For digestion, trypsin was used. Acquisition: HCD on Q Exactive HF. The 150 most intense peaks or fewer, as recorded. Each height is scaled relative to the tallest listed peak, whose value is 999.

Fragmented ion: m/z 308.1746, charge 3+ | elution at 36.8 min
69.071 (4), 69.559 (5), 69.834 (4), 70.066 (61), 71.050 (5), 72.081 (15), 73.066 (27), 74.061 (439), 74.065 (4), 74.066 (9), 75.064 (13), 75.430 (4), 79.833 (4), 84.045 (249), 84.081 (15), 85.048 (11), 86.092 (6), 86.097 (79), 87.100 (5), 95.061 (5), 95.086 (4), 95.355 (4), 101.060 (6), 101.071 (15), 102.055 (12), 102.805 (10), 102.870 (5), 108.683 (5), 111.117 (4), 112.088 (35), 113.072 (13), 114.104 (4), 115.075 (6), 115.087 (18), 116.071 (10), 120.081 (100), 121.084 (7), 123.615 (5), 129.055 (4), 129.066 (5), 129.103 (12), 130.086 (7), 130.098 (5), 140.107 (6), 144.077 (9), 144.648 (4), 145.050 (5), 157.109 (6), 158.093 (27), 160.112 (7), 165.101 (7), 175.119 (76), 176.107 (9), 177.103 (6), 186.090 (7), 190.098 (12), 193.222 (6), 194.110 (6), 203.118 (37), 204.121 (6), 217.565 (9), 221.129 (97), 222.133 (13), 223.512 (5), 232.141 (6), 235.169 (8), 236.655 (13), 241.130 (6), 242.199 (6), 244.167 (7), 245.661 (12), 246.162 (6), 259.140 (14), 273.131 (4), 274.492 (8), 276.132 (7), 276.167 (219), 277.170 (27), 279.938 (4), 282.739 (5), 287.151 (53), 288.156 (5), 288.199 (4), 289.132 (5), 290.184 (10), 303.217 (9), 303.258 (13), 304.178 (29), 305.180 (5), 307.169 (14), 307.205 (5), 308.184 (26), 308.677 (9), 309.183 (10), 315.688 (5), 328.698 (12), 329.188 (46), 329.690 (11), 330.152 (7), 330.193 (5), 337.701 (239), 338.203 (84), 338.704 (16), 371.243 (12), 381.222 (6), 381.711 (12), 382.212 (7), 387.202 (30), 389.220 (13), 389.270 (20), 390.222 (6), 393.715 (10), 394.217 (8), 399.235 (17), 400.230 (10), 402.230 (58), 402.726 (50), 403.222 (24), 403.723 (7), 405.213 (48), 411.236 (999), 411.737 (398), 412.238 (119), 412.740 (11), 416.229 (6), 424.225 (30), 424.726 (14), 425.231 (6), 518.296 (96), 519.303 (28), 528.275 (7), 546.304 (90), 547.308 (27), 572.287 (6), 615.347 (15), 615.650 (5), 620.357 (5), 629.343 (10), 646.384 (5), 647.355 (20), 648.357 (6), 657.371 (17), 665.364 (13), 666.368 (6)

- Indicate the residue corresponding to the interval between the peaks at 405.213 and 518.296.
  Between the peaks lies a gap of 113.083, matching leucine or isoleucine (L/I), for which the residue mass is 113.084.

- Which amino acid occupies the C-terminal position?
  R (arginine).

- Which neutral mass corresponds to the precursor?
  921.502 Da, which is the difference m/z − 1.00728 multiplied by 3.

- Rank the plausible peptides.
  TFRIETR (almost certain, 98%)

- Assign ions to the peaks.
  74.061 is a1, 75.064 is a1 M+1, 84.045 is immonium E-H2O, 85.048 is immonium E-H2O M+1, 86.097 is immonium L/I, 87.100 is immonium L/I M+1, 102.055 is immonium E, 112.088 is immonium R-NH3, 120.081 is immonium F, 121.084 is immonium F M+1, 157.109 is y1-H2O, 158.093 is y1-NH3, 175.119 is y1, 194.110 is b3-H2O++, 203.118 is b3++, 221.129 is a2, 222.133 is a2 M+1, 259.140 is y2-NH3, 274.492 is y6+++, 276.167 is y2, 277.170 is y2 M+1, 304.178 is int. FR, 305.180 is int. FR M+1, 328.698 is y5-H2O++, 329.188 is y5-NH3++, 329.690 is y5-NH3++ M+1, 330.193 is y5-NH3++ M+2, 337.701 is y5++, 338.203 is y5++ M+1, 338.704 is y5++ M+2, 387.202 is y3-H2O, 399.235 is int. RIE, 402.230 is y6-H2O++, 402.726 is y6-NH3++, 405.213 is y3, 411.236 is y6++, 411.737 is y6++ M+1, 412.238 is y6++ M+2, 412.740 is y6++ M+3, 518.296 is y4, 519.303 is y4 M+1, 546.304 is int. FRIE, 547.308 is int. FRIE M+1, 629.343 is b5-H2O, 647.355 is b5, 648.357 is b5 M+1, 657.371 is y5-NH3